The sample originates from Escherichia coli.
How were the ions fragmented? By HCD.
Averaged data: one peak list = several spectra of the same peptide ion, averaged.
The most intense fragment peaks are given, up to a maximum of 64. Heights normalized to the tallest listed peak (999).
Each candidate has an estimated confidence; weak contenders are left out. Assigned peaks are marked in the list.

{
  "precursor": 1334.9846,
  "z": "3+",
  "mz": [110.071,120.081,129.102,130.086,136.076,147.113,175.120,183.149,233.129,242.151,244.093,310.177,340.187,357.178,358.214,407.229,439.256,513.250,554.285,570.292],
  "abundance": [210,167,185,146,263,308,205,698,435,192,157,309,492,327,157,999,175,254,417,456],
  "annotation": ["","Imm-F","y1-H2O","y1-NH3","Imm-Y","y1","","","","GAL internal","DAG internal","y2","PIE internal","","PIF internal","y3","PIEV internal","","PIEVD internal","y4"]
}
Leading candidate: IAPIFFNTM[Oxidation]EDAGALPIEVDVSNLNM[Oxidation]GDVIDVYPYK, 0.60; alternatively something unlisted, 0.40